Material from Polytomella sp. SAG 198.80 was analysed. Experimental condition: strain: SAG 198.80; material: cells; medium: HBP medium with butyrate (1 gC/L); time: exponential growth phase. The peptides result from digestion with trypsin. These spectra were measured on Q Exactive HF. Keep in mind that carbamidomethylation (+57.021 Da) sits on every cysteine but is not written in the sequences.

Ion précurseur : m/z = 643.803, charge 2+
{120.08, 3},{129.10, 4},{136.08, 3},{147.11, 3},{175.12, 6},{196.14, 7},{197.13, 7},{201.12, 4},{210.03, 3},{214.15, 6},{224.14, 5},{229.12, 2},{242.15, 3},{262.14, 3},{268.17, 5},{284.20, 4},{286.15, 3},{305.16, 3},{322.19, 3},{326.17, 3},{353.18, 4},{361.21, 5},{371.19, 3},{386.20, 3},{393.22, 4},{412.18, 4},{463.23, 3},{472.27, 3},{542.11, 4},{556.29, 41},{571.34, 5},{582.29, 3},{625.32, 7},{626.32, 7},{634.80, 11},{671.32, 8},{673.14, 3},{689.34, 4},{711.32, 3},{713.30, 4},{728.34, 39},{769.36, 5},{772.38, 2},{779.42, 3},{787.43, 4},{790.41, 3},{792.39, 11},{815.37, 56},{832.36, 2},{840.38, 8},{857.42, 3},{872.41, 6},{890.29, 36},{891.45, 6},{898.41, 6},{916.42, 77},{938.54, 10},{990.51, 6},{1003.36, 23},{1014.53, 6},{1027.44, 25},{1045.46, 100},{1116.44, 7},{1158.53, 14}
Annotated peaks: y1 at 175.12, y2 at 322.19, y3 at 393.22, y4 at 556.29, y5 at 671.32, y6 at 728.34, y7 at 815.37, y8 at 916.42, y9 at 1045.46, b2 at 242.15, b3 at 371.19, y2-17 at 305.16, y8-18 at 898.41, y9-18 at 1027.44, b2-18 at 224.14, b3-18 at 353.18, b7-18 at 713.30, a2 at 214.15, prec-18^2 at 634.80, F immonium at 120.08, Y immonium at 136.08
Sequence: QLETSGDYAFR
Confidence: firm, 99%
Competing matches: none
Matched intensity: 61%; Bond coverage: 9 of 10; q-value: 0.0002; Measured neutral mass: 1285.591 Da